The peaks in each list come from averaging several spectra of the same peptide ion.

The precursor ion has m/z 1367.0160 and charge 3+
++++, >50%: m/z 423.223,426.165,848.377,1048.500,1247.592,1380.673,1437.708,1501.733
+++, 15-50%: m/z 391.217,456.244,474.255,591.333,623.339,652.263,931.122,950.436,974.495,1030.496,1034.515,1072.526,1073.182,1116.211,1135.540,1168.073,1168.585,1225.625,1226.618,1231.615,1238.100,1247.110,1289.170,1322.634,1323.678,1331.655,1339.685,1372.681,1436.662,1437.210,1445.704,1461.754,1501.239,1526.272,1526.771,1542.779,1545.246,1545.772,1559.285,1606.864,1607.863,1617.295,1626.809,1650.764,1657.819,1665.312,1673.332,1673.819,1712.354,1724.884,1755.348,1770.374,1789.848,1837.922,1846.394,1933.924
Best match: DYFPEPVTVSWNSGALTSGVHTFPAVLQSSGLYSLSSVV
Chance of being right: 0.90
Formula: C188H280N44O59; Calculated mass: 4098.0262 Da; Backbone bonds with an ion: 15 of 38
Fragment assignments: 391.217 -> y4, 591.333 -> y6, 1226.618 -> y12, 1339.685 -> y13, 1606.864 -> y16, 1168.585 -> y23(2+), 1289.170 -> y26(2+), 1526.272 -> y30(2+), 426.165 -> b3, 652.263 -> b5, 848.377 -> b7, 1048.500 -> b9, 1135.540 -> b10, 1650.764 -> b15, 1247.110 -> b23(2+), 1380.673 -> b26(2+), 1437.210 -> b27(2+), 1501.239 -> b28(2+), 1673.332 -> b32(2+), 1837.922 -> y18-NH3, 1323.678 -> y27-H2O(2+), 1617.295 -> y32-H2O(2+), 1030.496 -> b9-H2O, 1933.924 -> b18-H2O, 1238.100 -> b23-H2O(2+), 1789.848 -> b34-NH3(2+), 1846.394 -> b35-NH3(2+), 423.223 -> internal-PEPV, 623.339 -> internal-PEPVTV, 1247.592 -> b23(2+) isotope, 1437.708 -> b27(2+) isotope, 1501.733 -> b28(2+) isotope, 1526.771 -> y30(2+) isotope, 1607.863 -> y16 isotope, 1673.819 -> b32(2+) isotope

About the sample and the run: For these spectra the fragmentation method was HCD.